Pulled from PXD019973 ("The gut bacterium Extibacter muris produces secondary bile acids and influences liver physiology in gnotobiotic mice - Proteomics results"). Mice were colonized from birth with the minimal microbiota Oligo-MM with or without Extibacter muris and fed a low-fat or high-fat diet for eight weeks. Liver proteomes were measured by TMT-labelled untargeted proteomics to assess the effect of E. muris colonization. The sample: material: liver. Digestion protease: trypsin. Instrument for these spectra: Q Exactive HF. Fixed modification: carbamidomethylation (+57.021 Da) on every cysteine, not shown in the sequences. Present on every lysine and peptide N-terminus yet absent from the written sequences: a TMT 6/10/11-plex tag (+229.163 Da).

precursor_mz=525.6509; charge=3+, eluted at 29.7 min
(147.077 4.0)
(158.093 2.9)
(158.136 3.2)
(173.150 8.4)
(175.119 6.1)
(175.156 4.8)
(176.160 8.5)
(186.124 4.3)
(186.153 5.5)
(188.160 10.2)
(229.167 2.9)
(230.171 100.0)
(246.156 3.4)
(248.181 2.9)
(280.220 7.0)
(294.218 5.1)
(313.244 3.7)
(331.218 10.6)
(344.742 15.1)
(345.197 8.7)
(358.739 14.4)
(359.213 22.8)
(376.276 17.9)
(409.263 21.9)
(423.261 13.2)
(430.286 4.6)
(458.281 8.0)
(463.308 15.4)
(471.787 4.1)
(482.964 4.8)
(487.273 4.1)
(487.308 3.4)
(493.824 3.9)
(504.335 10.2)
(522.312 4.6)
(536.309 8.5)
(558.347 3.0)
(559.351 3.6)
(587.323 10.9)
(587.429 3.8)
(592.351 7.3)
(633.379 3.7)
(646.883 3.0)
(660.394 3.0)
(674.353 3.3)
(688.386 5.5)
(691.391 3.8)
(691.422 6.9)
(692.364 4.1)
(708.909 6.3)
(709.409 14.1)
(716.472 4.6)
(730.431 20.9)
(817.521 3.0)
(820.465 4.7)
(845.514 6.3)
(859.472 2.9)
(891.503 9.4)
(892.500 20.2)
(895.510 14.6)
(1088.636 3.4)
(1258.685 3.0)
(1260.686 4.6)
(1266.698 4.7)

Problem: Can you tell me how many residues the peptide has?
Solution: It has 7 residues.

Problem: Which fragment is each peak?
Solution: 147.077: y1+; 230.171: cleaved tag; 294.218: b1++; 358.739: b2++; 423.261: b3++; 471.787: b4++; 487.308: y2-NH3+; 504.335: y2+; 536.309: b5++; 587.429: b1+; 633.379: y3+; 716.472: b2+; 730.431: y4+; 817.521: a3+; 845.514: b3+; 859.472: y5+

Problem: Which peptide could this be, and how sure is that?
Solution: KEEPEKQ
Confidence: high, 99%

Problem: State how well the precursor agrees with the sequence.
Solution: The calculated m/z equals 525.6501; accordingly, the error equals +1.6 ppm.

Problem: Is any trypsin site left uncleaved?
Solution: The peptide has 2, after K1 and K6.

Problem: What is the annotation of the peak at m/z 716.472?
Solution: Peak at m/z 716.472, assigned b2+: the first 2 residues (KE), charge 1+.